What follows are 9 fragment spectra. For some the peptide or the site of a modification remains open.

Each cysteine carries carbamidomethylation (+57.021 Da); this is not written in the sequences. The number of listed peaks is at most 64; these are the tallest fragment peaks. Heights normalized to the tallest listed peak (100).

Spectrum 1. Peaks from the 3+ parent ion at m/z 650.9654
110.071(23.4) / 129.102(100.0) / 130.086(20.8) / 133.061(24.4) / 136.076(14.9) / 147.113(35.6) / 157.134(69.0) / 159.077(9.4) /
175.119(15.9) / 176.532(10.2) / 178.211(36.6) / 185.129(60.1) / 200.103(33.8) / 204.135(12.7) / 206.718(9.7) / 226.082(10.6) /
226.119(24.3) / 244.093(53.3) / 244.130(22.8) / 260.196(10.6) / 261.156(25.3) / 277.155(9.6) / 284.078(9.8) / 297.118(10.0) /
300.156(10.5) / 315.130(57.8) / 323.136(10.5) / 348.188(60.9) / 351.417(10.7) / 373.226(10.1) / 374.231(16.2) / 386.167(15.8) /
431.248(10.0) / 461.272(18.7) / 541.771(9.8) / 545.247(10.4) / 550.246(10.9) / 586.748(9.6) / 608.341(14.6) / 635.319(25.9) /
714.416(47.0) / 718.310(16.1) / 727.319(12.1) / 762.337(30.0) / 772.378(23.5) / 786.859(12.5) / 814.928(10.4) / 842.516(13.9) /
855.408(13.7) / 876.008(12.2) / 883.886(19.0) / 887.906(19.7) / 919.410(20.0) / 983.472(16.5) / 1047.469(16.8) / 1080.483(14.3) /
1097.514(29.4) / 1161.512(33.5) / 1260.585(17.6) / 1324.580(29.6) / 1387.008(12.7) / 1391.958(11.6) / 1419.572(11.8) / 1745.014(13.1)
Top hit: none found
Neutral mass: 1949.874 Da

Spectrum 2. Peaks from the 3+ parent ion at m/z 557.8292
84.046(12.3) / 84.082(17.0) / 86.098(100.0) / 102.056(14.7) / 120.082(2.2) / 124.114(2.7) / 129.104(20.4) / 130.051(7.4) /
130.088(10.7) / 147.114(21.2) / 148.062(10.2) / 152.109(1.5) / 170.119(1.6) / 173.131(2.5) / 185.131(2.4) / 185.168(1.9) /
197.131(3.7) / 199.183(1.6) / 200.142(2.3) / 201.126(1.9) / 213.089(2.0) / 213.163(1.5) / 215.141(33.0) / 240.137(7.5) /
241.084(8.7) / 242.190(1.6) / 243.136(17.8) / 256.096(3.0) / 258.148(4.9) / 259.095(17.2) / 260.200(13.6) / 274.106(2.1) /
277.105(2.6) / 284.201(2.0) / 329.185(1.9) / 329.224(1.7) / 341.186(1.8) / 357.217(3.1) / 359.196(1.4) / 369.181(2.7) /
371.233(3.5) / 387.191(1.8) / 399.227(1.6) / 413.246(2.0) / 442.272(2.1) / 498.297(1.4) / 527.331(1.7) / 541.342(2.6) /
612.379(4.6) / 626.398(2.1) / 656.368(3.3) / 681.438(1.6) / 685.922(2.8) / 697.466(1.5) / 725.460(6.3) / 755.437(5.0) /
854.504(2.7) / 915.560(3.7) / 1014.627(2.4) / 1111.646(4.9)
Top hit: unknown
Neutral mass: 1670.466 Da

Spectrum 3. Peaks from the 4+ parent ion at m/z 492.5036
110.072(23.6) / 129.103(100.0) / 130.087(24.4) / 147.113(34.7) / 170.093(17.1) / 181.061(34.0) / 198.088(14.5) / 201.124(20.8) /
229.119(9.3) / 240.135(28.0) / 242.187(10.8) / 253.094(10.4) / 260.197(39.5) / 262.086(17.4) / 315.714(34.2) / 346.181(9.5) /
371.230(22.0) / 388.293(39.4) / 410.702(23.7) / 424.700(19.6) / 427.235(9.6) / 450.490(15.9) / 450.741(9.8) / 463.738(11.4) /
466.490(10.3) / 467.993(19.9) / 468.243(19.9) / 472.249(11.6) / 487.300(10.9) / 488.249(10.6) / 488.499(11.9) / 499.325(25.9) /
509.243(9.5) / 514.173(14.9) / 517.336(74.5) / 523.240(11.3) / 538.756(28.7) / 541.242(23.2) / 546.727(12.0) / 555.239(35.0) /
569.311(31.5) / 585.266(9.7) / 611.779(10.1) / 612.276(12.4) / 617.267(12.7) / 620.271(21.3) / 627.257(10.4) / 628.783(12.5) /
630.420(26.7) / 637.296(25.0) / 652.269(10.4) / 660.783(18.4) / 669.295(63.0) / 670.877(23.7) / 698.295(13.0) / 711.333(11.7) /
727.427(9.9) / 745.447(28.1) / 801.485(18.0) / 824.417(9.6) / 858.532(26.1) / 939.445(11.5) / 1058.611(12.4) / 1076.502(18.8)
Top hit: unknown
Neutral mass: 1965.985 Da

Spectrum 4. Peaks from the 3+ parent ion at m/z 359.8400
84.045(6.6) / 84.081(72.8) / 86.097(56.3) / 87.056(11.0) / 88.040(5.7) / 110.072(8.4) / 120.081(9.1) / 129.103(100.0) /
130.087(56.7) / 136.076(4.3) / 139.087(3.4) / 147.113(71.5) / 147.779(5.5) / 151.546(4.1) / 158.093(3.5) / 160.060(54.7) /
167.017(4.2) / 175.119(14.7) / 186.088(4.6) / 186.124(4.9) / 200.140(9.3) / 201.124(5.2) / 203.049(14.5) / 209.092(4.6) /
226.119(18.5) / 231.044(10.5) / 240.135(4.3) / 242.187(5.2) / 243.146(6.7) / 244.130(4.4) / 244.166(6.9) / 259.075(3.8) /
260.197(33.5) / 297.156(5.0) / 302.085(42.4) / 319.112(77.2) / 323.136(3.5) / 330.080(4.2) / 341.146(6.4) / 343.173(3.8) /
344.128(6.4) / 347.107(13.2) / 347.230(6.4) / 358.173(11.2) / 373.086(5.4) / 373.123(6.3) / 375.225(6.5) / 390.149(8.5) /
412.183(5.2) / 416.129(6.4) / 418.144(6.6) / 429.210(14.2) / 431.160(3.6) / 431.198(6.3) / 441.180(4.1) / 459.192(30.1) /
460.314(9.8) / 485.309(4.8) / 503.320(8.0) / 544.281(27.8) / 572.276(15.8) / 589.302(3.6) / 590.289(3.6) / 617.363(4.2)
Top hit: KLET(+79.97)S(+79.97)VLK, probability 99%
Calculated mass: 1076.4920 Da
Error: +5.7 ppm
Bonds covered: 4 of 7
Neutral mass: 1076.498 Da
Order not shown by the fragments: K1-L2, T4-V6
Fragment assignments:
y1-H2O 129.103
immonium K-NH3 84.081
y1 147.113
y1-NH3 130.087
immonium L/I 86.097
y2 260.197
immonium E-H2O 84.045
b2 242.187
b3²⁺ 186.124

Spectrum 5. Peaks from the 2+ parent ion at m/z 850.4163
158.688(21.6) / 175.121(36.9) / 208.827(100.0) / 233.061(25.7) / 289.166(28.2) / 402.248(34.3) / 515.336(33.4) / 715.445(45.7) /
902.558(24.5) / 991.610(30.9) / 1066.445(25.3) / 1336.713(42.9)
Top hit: unidentified
Neutral mass: 1698.818 Da

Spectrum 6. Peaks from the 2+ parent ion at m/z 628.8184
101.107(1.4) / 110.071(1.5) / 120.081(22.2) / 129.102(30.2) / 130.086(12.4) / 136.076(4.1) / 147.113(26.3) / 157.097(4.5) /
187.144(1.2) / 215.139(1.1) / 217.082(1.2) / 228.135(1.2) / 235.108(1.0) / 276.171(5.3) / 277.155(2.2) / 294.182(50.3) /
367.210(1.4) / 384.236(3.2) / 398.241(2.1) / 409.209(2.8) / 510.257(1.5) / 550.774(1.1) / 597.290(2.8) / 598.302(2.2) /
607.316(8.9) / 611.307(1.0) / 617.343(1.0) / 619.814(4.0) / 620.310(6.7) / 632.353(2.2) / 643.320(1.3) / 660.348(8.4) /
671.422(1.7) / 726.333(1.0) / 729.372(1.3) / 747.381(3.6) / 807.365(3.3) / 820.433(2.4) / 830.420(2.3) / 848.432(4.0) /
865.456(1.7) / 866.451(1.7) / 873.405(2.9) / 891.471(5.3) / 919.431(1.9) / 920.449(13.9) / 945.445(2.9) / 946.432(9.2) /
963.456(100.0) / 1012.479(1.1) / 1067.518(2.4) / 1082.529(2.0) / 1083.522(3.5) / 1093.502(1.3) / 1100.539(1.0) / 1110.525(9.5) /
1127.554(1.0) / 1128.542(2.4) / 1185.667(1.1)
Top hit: unidentified
Neutral mass: 1255.622 Da

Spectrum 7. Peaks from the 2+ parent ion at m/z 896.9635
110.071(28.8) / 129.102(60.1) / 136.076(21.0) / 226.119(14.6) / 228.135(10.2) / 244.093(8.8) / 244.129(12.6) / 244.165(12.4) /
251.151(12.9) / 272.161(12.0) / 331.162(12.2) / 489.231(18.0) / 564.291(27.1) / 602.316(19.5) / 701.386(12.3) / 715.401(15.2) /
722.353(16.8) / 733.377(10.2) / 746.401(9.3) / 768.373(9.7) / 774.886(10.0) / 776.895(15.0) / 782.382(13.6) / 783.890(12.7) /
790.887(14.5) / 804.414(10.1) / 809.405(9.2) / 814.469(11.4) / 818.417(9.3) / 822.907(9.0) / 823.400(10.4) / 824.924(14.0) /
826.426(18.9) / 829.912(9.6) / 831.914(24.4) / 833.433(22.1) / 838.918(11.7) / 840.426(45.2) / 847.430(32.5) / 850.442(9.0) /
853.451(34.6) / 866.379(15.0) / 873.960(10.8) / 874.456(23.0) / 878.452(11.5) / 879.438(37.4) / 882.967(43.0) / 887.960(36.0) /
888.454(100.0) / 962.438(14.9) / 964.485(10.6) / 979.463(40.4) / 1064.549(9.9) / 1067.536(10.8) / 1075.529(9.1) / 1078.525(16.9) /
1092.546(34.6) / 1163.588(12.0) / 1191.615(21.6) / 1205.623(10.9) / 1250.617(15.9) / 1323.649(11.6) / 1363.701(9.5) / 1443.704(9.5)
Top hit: not identified
Neutral mass: 1791.912 Da

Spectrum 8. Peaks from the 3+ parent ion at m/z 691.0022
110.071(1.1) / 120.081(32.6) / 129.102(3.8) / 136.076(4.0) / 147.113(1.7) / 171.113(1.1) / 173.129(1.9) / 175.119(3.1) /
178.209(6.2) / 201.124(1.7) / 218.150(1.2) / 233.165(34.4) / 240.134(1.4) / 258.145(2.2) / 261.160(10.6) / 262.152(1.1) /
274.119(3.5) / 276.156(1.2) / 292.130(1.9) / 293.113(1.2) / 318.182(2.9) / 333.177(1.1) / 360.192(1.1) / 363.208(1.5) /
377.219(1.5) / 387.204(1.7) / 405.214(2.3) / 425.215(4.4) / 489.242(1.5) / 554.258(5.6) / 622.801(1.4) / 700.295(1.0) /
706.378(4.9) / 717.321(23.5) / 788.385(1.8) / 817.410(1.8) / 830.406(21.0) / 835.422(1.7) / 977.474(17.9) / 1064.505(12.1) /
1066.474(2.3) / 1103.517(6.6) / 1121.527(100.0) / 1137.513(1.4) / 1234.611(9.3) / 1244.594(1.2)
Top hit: unassigned
Neutral mass: 2069.985 Da

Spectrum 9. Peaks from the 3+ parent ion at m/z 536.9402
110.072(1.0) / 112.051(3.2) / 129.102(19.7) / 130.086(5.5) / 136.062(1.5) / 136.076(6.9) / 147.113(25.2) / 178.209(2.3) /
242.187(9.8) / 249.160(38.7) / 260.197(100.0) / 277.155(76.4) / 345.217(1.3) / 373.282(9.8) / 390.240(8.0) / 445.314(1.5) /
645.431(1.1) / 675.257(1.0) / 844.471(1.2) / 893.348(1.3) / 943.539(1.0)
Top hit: no peptide assigned
Neutral mass: 1607.799 Da

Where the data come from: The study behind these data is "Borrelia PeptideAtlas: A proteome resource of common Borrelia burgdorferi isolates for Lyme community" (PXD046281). The sample was taken from Borreliella burgdorferi.